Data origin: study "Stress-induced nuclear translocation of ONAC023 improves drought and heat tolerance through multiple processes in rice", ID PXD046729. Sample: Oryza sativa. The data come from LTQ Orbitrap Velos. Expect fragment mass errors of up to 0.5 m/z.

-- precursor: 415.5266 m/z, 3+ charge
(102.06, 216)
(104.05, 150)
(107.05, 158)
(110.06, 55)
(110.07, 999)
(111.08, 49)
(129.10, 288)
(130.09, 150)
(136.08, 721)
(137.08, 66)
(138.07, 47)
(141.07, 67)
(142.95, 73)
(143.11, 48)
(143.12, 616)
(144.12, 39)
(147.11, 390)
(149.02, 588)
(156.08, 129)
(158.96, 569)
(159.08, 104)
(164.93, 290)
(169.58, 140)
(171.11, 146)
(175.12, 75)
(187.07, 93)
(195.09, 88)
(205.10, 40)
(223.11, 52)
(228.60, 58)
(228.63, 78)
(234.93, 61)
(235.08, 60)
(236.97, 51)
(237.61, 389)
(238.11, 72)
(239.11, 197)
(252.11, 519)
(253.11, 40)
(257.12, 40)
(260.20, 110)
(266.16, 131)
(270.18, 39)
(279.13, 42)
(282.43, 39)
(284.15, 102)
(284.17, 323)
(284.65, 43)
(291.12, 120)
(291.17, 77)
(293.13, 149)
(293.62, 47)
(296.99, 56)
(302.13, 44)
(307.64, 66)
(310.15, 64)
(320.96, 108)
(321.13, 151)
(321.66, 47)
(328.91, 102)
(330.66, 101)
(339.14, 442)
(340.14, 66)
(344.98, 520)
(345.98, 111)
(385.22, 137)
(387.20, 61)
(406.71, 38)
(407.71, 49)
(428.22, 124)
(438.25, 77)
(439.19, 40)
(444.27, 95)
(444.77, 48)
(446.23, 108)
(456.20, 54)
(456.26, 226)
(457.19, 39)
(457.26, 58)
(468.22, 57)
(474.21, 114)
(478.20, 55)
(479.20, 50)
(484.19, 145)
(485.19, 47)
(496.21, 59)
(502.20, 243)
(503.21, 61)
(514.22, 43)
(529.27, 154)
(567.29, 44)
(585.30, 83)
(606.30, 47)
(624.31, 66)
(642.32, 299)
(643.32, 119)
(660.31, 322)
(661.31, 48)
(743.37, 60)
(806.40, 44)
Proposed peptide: no reliable match